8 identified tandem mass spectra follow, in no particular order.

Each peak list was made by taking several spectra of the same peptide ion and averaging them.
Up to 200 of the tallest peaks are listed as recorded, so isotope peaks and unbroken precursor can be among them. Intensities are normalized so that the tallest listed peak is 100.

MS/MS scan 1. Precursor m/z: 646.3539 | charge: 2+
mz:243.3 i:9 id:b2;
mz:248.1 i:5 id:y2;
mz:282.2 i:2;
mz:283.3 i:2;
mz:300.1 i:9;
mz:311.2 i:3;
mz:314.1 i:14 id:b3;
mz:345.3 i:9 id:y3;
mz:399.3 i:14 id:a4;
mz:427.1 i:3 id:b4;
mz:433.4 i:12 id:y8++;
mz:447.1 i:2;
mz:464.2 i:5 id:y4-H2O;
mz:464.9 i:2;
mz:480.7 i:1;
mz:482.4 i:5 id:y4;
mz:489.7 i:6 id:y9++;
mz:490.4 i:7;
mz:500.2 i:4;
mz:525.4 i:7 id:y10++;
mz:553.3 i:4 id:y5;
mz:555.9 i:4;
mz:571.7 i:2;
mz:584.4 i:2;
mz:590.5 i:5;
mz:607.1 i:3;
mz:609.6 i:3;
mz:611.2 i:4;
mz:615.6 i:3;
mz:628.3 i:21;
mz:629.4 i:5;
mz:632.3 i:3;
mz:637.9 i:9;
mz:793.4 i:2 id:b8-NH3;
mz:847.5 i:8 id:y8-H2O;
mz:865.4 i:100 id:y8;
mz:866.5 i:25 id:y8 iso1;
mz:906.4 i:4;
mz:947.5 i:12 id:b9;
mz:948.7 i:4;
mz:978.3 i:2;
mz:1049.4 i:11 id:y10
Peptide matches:
1. IEALPTNAHPTK (confidence 99%)

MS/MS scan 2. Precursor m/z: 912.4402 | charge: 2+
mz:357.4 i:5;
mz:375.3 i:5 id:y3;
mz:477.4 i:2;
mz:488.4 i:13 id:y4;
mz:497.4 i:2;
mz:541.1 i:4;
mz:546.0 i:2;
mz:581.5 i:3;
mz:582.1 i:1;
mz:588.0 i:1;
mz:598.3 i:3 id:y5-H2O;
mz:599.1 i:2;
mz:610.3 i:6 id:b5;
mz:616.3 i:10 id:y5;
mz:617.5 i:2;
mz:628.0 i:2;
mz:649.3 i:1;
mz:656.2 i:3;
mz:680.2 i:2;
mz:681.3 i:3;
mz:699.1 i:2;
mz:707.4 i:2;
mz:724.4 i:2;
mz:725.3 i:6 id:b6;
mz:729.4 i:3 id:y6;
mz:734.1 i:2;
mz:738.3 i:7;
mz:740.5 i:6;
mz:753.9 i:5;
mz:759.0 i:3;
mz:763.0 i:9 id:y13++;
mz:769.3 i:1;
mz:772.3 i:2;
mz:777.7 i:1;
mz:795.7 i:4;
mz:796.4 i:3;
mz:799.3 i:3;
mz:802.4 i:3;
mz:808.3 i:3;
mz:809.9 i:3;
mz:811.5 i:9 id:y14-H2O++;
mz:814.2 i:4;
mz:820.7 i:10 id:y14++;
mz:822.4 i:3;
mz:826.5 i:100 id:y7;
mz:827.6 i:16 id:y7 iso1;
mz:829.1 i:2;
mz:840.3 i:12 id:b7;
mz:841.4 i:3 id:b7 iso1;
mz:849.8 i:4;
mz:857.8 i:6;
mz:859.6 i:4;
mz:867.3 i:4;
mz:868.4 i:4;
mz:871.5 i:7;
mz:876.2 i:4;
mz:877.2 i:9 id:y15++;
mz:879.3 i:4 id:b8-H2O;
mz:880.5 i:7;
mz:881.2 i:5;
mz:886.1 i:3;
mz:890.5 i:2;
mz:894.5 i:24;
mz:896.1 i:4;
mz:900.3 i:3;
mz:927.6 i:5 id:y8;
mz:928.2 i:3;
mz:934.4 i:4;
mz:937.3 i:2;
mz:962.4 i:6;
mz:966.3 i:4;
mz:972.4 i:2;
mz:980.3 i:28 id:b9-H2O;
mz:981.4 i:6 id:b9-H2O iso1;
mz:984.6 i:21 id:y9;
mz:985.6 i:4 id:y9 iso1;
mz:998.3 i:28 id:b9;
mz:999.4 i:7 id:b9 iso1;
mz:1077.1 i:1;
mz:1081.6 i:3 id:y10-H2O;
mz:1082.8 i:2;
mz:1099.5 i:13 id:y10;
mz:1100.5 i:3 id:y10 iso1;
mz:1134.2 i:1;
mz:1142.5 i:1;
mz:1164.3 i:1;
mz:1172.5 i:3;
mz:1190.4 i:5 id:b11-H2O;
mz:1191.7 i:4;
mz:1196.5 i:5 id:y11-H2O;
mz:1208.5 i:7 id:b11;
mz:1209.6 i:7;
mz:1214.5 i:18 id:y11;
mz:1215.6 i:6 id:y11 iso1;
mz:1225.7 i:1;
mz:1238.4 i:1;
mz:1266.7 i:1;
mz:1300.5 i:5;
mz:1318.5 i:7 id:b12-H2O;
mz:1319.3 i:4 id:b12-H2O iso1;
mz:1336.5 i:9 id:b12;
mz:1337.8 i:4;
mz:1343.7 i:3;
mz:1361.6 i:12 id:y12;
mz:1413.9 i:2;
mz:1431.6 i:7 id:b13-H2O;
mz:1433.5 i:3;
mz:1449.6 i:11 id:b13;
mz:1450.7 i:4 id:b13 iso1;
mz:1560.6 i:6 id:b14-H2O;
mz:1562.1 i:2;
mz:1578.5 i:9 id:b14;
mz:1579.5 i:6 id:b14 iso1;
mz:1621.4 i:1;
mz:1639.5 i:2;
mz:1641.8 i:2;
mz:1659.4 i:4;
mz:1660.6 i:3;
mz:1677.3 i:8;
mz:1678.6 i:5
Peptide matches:
1. AIDYM[Oxidation]DDGTPLQLEVK (confidence 99%)

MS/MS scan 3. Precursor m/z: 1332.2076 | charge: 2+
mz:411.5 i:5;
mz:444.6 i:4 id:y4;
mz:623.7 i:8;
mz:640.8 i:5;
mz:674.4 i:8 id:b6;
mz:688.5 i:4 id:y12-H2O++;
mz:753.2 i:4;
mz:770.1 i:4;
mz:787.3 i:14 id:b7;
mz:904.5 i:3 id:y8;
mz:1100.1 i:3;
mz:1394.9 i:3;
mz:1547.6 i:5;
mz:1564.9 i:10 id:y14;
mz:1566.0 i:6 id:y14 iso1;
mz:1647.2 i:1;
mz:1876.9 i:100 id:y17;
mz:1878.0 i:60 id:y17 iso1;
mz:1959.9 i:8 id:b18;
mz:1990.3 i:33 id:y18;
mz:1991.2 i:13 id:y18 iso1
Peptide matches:
1. FQEAVVLPSQGNFTQLEALFIPSK (confidence 90%)

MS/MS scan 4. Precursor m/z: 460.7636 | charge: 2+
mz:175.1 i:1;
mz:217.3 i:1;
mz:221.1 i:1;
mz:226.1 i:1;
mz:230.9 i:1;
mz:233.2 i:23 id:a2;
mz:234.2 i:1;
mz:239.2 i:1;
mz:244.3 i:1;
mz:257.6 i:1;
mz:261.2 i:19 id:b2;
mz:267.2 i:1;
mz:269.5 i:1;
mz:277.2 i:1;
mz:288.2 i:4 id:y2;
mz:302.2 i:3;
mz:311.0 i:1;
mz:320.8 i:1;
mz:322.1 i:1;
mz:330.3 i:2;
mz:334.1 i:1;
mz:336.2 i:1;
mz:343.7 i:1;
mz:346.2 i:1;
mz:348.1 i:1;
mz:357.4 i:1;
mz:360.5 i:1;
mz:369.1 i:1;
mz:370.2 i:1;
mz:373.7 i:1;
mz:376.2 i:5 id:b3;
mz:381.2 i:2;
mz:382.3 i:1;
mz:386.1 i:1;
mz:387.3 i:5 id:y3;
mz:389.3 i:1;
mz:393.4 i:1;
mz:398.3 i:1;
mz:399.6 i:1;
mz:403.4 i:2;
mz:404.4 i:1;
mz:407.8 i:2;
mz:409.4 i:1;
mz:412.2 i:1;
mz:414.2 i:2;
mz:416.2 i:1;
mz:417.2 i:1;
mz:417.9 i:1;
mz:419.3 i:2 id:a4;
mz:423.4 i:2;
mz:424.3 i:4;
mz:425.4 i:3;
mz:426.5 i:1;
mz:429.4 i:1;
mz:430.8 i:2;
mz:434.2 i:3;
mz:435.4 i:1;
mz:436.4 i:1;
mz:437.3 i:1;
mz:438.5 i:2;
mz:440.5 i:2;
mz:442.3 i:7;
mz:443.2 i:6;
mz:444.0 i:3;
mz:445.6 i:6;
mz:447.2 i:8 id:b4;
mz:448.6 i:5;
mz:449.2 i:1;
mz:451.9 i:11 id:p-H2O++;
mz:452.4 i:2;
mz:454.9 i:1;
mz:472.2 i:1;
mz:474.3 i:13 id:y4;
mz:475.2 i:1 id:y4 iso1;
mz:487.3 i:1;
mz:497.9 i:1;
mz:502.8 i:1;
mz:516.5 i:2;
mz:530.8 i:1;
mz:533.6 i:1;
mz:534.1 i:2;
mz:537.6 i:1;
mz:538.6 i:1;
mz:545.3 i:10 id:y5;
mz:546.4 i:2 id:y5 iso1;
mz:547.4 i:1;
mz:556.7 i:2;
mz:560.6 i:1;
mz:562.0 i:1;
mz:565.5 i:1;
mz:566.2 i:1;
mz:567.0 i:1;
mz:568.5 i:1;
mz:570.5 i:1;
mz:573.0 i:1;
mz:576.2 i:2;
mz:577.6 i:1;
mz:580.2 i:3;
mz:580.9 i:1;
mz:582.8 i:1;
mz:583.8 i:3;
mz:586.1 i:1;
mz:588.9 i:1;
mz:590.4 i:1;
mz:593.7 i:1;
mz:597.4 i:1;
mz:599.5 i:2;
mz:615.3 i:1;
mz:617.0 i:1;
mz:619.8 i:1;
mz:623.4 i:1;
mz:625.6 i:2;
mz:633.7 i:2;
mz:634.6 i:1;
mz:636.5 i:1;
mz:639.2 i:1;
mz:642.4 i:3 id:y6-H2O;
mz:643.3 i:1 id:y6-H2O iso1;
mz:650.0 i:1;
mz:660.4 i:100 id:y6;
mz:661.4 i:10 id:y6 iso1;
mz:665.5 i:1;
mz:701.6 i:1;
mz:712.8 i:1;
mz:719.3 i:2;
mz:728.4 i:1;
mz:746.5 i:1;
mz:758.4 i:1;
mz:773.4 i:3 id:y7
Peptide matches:
1. FLDASVLR (confidence 99%)

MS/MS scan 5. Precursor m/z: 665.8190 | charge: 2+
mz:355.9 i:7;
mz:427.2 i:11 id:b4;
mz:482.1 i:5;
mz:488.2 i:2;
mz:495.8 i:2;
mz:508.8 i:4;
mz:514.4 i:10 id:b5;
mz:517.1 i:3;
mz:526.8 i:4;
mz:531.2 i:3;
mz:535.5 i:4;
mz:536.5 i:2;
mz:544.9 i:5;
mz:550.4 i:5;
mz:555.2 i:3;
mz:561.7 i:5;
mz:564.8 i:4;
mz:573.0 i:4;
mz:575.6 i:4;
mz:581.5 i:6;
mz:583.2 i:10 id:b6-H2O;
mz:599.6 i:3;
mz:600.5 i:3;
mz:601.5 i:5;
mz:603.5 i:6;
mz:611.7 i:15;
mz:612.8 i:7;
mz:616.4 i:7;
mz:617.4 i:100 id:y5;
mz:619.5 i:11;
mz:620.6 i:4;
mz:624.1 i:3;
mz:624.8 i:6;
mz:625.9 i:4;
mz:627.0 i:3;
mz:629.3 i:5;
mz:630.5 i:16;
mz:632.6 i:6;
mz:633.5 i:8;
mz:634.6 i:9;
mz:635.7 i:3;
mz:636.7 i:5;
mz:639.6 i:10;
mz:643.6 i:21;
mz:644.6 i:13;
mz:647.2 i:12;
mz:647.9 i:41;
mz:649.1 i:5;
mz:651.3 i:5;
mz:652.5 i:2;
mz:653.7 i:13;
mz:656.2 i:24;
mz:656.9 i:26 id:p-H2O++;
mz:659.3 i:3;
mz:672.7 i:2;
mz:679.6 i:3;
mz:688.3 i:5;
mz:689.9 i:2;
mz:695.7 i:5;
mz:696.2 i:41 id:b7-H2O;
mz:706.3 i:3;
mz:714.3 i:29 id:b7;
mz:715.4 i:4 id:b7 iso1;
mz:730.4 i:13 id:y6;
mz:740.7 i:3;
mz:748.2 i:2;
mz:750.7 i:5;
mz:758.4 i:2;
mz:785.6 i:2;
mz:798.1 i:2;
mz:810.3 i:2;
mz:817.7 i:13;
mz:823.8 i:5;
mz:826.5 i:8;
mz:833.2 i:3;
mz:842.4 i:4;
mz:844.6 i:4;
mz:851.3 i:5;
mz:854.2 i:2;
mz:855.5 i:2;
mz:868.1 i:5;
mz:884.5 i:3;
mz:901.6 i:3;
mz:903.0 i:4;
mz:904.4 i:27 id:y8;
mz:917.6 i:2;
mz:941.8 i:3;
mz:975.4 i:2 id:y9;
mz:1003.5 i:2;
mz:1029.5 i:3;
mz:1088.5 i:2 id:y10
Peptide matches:
1. C[Pyro-carbamidomethyl]VLASSLPSEER (confidence 99%)

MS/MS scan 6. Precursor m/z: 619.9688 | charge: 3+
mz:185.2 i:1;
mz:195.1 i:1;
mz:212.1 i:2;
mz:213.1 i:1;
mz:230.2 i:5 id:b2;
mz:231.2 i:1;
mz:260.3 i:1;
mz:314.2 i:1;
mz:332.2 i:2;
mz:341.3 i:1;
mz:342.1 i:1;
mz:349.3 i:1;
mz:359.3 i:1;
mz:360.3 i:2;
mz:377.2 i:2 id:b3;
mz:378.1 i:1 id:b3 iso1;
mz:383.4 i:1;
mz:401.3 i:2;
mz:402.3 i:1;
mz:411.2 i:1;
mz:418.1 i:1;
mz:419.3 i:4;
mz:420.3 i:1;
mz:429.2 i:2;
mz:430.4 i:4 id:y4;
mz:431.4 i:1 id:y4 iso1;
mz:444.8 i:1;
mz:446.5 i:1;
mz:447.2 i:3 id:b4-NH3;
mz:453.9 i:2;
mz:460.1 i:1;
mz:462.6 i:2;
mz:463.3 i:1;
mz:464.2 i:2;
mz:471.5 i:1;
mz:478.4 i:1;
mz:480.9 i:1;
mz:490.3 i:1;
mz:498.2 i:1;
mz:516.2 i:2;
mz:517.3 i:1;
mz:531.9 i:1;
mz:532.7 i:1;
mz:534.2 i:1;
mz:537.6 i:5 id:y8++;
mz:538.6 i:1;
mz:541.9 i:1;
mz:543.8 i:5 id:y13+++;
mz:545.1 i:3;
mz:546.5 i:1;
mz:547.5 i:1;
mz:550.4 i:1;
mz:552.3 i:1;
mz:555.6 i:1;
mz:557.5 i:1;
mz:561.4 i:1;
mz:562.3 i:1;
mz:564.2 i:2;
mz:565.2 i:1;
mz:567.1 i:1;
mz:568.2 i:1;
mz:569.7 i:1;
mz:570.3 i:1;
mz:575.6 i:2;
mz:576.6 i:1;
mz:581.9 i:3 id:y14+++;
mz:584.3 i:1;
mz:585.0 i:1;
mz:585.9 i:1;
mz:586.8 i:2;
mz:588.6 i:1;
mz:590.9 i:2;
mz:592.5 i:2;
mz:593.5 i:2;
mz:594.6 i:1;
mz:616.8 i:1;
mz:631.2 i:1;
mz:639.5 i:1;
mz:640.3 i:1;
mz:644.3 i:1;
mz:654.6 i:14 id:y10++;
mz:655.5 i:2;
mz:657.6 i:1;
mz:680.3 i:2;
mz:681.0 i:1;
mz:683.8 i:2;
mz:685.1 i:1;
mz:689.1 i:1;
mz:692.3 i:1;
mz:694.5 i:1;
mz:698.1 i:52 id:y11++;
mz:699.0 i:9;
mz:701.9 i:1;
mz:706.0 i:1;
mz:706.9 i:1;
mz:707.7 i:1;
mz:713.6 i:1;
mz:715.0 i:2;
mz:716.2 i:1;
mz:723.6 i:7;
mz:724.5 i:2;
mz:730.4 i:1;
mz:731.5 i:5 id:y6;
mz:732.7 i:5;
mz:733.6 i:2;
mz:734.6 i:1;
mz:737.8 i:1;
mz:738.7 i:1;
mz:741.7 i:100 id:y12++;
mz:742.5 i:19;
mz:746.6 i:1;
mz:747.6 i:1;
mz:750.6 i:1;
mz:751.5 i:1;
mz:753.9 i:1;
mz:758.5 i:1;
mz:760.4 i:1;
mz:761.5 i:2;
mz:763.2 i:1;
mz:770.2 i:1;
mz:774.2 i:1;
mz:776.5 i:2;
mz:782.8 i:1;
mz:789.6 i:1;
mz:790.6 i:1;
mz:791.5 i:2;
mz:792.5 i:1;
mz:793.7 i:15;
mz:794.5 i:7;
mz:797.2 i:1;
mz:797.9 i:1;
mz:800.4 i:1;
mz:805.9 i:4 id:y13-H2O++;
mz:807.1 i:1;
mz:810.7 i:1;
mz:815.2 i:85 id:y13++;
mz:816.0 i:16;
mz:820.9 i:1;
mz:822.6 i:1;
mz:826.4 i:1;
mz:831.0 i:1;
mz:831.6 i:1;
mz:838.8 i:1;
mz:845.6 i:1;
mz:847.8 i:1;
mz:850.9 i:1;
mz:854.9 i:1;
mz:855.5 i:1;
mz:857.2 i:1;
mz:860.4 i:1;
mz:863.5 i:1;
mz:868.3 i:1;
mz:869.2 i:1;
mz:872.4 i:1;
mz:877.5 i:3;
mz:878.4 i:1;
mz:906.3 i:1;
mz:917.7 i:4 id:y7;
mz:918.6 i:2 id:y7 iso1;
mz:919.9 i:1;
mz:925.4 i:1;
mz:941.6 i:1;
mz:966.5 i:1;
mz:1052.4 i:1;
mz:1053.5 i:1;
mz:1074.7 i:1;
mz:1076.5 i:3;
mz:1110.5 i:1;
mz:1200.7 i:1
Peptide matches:
1. DNFSSSFRWWDAVLK (confidence 99%)

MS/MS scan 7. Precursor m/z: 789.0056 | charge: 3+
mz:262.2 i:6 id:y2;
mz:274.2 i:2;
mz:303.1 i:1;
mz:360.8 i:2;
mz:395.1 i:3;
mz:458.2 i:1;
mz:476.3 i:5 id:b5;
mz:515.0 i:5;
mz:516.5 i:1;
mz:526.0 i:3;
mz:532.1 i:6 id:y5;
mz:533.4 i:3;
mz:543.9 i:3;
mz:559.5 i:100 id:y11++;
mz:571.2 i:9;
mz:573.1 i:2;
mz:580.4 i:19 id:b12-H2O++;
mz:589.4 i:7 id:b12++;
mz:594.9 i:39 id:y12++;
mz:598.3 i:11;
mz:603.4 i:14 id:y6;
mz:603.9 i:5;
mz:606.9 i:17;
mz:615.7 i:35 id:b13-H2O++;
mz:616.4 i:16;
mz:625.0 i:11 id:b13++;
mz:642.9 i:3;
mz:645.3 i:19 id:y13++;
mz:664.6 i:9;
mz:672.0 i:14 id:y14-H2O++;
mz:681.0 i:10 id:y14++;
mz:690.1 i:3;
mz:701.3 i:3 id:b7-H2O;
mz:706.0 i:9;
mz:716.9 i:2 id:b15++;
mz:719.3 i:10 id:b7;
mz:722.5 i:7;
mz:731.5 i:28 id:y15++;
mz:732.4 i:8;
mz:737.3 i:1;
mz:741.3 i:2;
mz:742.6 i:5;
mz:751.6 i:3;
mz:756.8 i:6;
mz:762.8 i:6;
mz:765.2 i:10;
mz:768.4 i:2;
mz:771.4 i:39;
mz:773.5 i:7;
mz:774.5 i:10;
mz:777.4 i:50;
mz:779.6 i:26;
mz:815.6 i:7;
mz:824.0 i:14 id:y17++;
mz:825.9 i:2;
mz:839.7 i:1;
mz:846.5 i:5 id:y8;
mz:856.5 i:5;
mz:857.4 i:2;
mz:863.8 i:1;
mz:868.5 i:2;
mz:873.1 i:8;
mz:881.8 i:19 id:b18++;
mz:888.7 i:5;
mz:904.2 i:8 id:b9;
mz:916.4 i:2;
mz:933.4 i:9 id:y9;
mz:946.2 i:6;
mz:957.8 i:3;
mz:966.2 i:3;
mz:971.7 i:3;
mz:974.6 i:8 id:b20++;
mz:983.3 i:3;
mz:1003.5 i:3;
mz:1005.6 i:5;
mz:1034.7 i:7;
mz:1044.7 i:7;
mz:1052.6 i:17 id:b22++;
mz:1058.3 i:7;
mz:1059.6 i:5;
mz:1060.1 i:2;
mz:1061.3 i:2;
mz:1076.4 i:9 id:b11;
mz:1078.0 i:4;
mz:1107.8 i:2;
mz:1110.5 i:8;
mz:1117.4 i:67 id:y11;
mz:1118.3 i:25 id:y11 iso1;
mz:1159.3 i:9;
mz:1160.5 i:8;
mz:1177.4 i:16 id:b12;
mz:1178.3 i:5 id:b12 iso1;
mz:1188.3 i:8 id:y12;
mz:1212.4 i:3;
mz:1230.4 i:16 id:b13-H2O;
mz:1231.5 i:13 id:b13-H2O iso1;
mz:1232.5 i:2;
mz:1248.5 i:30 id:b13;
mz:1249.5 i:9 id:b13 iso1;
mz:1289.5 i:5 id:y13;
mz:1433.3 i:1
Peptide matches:
1. GSSDENEANTATAPSSNEANGVDK (confidence 99%)

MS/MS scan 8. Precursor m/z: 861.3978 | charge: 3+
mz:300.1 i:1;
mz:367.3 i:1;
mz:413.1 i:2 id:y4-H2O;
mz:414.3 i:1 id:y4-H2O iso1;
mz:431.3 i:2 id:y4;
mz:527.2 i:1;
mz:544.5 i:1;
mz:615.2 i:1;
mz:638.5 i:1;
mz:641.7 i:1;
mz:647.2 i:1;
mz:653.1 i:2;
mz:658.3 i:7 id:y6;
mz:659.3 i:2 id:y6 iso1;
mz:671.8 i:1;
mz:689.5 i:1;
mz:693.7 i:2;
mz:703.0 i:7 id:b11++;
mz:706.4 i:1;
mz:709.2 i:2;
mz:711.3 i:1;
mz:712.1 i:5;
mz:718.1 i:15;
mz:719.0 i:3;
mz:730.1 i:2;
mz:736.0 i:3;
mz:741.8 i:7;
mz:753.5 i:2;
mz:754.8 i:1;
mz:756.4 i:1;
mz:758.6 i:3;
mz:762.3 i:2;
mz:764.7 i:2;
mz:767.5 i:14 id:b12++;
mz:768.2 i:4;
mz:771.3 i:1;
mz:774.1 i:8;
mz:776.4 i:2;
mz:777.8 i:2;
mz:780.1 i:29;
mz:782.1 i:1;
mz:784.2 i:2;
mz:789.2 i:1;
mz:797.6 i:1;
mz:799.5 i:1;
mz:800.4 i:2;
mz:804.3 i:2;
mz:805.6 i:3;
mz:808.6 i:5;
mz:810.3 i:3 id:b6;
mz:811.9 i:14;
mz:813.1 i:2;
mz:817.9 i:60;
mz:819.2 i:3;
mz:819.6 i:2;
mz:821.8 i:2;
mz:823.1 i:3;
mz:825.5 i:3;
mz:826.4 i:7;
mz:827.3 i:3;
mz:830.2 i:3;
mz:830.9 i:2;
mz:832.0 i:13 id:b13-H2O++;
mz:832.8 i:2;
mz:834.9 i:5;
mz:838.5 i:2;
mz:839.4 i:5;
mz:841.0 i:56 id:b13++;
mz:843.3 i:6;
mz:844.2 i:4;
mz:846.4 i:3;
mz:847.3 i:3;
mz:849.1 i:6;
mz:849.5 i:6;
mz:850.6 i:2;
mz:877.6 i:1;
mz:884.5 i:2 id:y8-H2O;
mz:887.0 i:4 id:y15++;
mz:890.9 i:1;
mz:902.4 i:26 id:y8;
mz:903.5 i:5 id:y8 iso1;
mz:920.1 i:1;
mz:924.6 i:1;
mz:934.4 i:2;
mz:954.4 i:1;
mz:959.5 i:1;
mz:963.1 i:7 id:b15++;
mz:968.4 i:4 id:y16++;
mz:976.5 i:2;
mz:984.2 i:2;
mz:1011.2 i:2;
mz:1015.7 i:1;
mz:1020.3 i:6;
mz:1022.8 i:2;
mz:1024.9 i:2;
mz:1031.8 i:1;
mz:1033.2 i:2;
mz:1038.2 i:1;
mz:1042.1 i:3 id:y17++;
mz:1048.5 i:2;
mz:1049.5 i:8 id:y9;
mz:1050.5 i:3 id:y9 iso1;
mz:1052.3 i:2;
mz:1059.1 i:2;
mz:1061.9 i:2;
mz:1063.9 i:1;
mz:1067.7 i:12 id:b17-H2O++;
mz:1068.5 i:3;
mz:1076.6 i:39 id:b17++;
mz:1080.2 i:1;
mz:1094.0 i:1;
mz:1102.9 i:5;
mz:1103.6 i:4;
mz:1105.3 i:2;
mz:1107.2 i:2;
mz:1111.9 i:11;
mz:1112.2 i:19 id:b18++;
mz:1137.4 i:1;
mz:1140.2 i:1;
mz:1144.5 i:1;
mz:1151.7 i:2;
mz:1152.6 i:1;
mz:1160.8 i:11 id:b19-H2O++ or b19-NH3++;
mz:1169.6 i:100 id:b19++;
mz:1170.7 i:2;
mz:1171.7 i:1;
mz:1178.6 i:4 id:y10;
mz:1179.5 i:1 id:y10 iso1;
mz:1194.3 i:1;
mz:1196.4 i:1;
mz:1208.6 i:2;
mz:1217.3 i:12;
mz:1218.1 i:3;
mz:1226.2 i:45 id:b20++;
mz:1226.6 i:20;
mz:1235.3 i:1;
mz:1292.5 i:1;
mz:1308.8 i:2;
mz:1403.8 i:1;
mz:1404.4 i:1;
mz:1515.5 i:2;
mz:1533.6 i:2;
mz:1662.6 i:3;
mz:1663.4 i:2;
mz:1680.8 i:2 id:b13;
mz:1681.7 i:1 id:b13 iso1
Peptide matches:
1. EIEQFYNTHIEEM[Oxidation]PM[Oxidation]NIADLI (confidence 99%)

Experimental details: Origin (species): Schizosaccharomyces pombe. Precursor fragmentation: CID. MS2 resolution: low (0.5 m/z tolerance).